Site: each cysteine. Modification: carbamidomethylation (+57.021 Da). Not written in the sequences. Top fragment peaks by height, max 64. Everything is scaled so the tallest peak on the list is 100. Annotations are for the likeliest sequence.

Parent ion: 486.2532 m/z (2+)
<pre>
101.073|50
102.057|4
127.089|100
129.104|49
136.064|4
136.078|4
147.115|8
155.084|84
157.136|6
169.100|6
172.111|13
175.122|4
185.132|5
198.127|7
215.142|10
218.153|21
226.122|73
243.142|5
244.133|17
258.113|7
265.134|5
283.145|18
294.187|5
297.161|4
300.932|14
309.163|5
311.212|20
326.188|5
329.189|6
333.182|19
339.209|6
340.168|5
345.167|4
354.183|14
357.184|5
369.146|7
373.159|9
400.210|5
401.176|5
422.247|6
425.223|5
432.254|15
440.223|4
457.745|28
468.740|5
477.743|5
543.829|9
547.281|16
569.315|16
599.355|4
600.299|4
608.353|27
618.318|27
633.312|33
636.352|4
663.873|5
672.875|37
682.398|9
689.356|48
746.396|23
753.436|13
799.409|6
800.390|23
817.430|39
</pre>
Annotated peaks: 101.073 [imm Q] | 127.089 [a2] | 155.084 [b2] | 218.153 [y2] | 258.113 [internal-AAN(deam)] | 265.134 [b3-H2O] | 283.145 [b3] | 297.161 [internal-PQA] | 326.188 [a4] | 333.182 [y3] | 354.183 [b4] | 357.184 [internal-AAN(deam)V] | 400.210 [y8-H2O^2+] | 401.176 [internal-AN(deam)VD] | 425.223 [b5] | 432.254 [y4] | 547.281 [y5] | 618.318 [y6] | 689.356 [y7] | 799.409 [y8-H2O] | 800.390 [y8-NH3]
Best candidate: GPQAAN(deam)VDKA [near certain]
Elemental formula: C40H66N12O16; Theoretical neutral mass: 970.4720 Da; Precursor mass error: +20.4 ppm; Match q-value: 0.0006; Source protein: Cold-shock protein (cspC, A0A1D2L855); Position in protein: 57-66; Taxon: Brochothrix thermosphacta

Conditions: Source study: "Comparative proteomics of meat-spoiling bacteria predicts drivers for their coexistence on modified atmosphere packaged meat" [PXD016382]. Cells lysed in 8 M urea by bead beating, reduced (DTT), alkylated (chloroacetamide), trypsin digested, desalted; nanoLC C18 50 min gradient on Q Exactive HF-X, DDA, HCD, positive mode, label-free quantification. Recorded for this sample: material: bacterial cells; medium: meat simulation medium; time: exponential growth phase. The protein sample was treated with trypsin for digestion. Fragmentation was carried out by HCD, with Q Exactive HF-X as the instrument.